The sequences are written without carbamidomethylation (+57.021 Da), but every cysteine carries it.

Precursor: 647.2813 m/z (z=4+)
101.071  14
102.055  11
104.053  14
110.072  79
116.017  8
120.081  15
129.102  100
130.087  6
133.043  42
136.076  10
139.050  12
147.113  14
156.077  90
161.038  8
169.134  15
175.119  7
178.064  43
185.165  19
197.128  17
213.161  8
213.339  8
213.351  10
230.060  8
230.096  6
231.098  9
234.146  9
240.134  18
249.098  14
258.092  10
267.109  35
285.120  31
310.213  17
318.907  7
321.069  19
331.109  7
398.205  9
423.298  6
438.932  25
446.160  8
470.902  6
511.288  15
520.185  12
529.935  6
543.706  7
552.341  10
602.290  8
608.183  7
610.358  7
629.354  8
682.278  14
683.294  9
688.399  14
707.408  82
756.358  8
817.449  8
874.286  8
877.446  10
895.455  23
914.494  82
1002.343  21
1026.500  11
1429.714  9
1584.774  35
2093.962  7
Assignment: CCTADEHQPCFDTEKPVLIEH 99%
Monoisotopic mass: 2585.0985 Da
Bond coverage: 11 of 20
Cleavage: one end was not made by the enzyme
Matched peaks:
101.071  14 [imm Q]
102.055  11 [imm E]
104.053  14 [unknown]
110.072  79 [imm H]
116.017  8 [unknown]
120.081  15 [imm F]
129.102  100 [unknown]
130.087  6 [unknown]
133.043  42 [a1]
136.076  10 [unknown]
139.050  12 [unknown]
147.113  14 [unknown]
156.077  90 [y1]
161.038  8 [unknown]
169.134  15 [internal PV-CO]
175.119  7 [unknown]
178.064  43 [unknown]
185.165  19 [internal VL-CO]
197.128  17 [internal PV]
213.161  8 [internal VL]
213.339  8 [unknown]
213.351  10 [unknown]
230.060  8 [unknown]
230.096  6 [internal PC-CO]
231.098  9 [internal TE]
234.146  9 [unknown]
240.134  18 [unknown]
249.098  14 [unknown]
258.092  10 [internal PC]
267.109  35 [y2-H2O]
285.120  31 [y2]
310.213  17 [internal PVL]
318.907  7 [unknown]
321.069  19 [b2]
331.109  7 [unknown]
398.205  9 [y3]
423.298  6 [internal PVLI]
438.932  25 [unknown]
446.160  8 [unknown]
470.902  6 [unknown]
511.288  15 [y4]
520.185  12 [internal PCFD]
529.935  6 [unknown]
543.706  7 [unknown]
552.341  10 [internal PVLIE]
602.290  8 [unknown]
608.183  7 [b5]
610.358  7 [y5]
629.354  8 [unknown]
682.278  14 [unknown]
683.294  9 [unknown]
688.399  14 [unknown]
707.408  82 [y6]
756.358  8 [unknown]
817.449  8 [unknown]
874.286  8 [b7]
877.446  10 [unknown]
895.455  23 [unknown]
914.494  82 [unknown]
1002.343  21 [b8]
1026.500  11 [unknown]
1429.714  9 [unknown]
1584.774  35 [y13]
2093.962  7 [y17]

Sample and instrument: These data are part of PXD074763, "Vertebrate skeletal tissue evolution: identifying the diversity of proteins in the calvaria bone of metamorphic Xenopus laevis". The sample material stems from Xenopus laevis. Proteolysis: trypsin. Recorded on Q Exactive HF-X. Fragment m/z values are singly charged equivalents where a charge could be assigned, and as recorded otherwise.